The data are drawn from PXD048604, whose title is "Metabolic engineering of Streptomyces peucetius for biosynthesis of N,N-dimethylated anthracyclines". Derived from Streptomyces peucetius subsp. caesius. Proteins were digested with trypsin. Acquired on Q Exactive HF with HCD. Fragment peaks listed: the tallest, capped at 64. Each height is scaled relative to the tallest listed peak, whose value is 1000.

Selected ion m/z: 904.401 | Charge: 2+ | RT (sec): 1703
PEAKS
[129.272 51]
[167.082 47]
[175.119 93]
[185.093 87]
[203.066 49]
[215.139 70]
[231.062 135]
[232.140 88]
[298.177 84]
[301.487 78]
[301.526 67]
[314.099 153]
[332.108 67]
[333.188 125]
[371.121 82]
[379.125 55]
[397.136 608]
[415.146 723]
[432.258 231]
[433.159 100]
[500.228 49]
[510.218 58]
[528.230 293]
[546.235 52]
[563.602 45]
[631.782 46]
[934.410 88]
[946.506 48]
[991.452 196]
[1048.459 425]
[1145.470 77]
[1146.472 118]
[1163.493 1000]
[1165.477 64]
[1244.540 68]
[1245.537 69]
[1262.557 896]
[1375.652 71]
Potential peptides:
1. DDTTIVDGGGNSEDVTGR 0.99
Elemental formula: C70H114N22O34; Monoisotopic mass: 1806.7868 Da; Share of listed intensity explained: 79%; Backbone bonds with an ion: 12 of 17; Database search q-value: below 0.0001; Measured neutral mass: 1806.787 Da
Assignments: 175.119 is y1, 203.066 is a2, 215.139 is internal-TI, 231.062 is b2, 232.140 is y2, 314.099 is b3-18, 332.108 is b3, 333.188 is y3, 415.146 is b4-18, 432.258 is y4, 433.159 is b4, 528.230 is b5-18, 546.235 is b5, 631.782 is y13^2, 934.410 is y9, 991.452 is y10, 1048.459 is y11, 1145.470 is y12-18, 1146.472 is y12-17, 1163.493 is y12, 1244.540 is y13-18, 1245.537 is y13-17, 1262.557 is y13, 1375.652 is y14